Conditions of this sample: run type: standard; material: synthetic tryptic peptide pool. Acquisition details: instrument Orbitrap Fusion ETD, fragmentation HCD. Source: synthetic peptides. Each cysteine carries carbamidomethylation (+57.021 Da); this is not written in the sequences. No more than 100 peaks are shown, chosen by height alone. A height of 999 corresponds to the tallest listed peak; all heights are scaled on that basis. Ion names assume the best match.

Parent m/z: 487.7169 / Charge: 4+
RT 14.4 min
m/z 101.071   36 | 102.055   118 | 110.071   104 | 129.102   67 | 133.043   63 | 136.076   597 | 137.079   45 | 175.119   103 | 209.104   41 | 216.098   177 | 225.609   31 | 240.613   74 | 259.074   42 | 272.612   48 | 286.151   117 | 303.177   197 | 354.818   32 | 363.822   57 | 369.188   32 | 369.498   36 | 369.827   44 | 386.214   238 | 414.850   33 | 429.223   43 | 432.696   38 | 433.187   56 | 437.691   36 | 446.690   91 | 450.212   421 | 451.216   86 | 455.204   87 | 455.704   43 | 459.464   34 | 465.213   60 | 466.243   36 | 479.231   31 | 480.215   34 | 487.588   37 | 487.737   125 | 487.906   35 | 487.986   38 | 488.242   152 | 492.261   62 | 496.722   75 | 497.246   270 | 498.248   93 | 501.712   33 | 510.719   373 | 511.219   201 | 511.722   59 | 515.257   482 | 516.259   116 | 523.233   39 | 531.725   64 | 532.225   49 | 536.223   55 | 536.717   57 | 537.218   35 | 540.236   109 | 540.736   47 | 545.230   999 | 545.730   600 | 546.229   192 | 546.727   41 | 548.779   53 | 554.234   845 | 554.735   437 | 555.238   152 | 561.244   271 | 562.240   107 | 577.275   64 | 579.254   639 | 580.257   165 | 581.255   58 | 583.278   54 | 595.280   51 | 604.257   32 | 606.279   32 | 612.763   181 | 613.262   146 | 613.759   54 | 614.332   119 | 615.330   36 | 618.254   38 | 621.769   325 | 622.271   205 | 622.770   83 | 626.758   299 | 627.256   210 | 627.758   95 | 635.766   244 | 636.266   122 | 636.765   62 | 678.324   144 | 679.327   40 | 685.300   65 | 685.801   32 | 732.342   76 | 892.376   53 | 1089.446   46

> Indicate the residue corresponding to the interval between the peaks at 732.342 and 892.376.
The observed gap, 160.034, agrees with the residue mass of cysteine (C) with carbamidomethylation, 160.031.

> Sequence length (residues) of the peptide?
15 amino acid residues.

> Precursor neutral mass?
Evaluating 4 × (m/z − 1.00728) gives 1946.838 Da.

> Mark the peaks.
Imm-Q 101.071; Imm-E 102.055; Imm-H 110.071; Imm-C(cam) 133.043; Imm-Y 136.076; Imm-Y 13C 137.079; y1 175.119; b2 216.098; y3 2+ 225.609; y2-NH3 286.151; y2 303.177; b9 3+ 369.827; y3-CH4SO 386.214; y3-NH3 433.187; b7 2+ 446.690; y3 450.212; y3 13C 451.216; b4 466.243; b8-H2O 2+ 501.712; b8 2+ 510.719; b8 2+ 13C 511.219; b8 2+ 13C2 511.722; y4-CH4SO 515.257; y4-CH4SO 13C 516.259; b9-H2O 2+ 545.230; b9-H2O 2+ 13C 545.730; b9-H2O 2+ 13C2 546.229; b9-H2O 2+ 13C3 546.727; b9 2+ 554.234; b9 2+ 13C 554.735; b9 2+ 13C2 555.238; y4-H2O 561.244; y4-H2O 13C 562.240; b5-H2O 577.275; y4 579.254; y4 13C 580.257; y4 13C2 581.255; b5 595.280; y5-CH4SO 614.332; y5-CH4SO 13C 615.330; b10-H2O 2+ 626.758; b10-H2O 2+ 13C 627.256; b10-H2O 2+ 13C2 627.758; b10 2+ 635.766; b10 2+ 13C 636.266; b10 2+ 13C2 636.765; y5 678.324; y5 13C 679.327; b11 2+ 685.300; b11 2+ 13C 685.801; b6 732.342; b7 892.376; b9-H2O 1089.446

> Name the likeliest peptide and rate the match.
{"TNIHEHCQSYVEM[+15.9949]QR": "99%"}

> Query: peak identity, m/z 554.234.
m/z 554.234 corresponds to b9 2+, i.e. the first 9 residues (TNIHEHCQS), charge 2+.

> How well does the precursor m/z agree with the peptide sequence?
The error is +1.1 ppm relative to the theoretical m/z of 487.7164.